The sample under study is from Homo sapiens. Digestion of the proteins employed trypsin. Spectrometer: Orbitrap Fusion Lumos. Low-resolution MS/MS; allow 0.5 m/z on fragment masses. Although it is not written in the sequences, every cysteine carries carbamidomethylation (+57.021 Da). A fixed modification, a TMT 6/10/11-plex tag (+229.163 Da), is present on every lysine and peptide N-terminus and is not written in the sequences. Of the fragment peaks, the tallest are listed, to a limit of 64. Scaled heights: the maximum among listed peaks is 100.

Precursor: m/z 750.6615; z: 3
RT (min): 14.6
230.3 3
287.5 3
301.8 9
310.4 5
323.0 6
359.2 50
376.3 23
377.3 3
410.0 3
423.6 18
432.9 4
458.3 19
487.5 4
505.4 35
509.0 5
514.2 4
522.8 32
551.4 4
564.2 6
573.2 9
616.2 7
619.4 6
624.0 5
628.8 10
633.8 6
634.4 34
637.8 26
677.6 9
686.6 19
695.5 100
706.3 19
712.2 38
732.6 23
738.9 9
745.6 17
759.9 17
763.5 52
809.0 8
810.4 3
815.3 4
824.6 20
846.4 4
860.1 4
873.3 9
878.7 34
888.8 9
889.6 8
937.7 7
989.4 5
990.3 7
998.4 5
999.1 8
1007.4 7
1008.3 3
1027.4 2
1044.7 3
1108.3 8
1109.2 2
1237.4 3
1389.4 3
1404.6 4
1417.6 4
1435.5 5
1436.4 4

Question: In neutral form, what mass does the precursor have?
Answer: Neutral mass = 3 × (m/z − 1.00728) = 2248.963 Da.

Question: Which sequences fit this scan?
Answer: RSEDES(+79.97)ETEDEEEK
Est. probability: 0.99

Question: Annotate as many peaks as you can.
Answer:
301.8: b3^2
359.2: b4^2
376.3: y1
377.3: y1+i
423.6: b5^2
458.3: b6-H3PO4^2
487.5: y2-H2O
505.4: y2
522.8: b7-H3PO4^2
573.2: b8-H3PO4^2
619.4: y8^2
634.4: y3
637.8: b9-H3PO4^2
686.6: b9^2
695.5: b10-H3PO4^2
745.6: y4-H2O
759.9: b11-H3PO4^2
763.5: y4
809.0: b11^2
824.6: b12-H3PO4^2
846.4: b5
873.3: b12^2
878.7: y5
888.8: b13-H3PO4^2
1007.4: y6
1008.3: y6+i
1404.6: y9

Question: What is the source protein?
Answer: DNA replication licensing factor MCM3 (MCM3, P25205), residues 667 to 680.